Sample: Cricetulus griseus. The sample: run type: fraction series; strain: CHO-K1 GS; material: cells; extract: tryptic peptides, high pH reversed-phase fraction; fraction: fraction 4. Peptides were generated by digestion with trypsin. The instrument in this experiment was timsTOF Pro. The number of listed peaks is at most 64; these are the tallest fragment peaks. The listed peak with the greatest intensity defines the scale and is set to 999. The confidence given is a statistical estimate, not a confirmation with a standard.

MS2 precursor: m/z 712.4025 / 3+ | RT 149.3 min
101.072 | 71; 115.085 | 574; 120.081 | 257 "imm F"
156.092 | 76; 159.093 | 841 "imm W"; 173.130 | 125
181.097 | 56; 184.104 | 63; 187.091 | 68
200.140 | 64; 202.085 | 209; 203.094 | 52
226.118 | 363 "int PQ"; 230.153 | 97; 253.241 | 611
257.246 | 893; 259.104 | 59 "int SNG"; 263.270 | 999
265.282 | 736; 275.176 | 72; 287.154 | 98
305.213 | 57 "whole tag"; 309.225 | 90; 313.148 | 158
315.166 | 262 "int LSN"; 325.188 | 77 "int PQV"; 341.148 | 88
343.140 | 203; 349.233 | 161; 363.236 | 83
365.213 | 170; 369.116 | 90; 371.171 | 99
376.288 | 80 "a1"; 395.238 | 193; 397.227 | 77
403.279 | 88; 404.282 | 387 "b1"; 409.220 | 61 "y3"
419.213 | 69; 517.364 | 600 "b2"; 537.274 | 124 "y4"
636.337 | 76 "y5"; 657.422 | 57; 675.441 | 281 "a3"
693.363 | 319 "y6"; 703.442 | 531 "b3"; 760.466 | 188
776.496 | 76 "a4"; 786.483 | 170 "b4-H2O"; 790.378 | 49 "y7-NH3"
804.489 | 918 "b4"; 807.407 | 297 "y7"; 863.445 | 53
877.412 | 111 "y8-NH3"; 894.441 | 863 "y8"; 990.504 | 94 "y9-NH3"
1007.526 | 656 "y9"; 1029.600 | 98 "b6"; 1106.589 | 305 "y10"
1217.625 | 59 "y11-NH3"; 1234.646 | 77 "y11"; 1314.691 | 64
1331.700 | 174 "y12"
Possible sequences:
1) (+304.21)-VLWTPQVLSNGVQFSR (confidence 99%)
Modified residues: a TMTpro tag on the N-terminus
Precursor error: -0.1 ppm
Cleavages seen: 13 of 15
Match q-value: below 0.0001
Precursor neutral mass: 2134.186 Da
Residues whose order the peaks leave open: F14-R16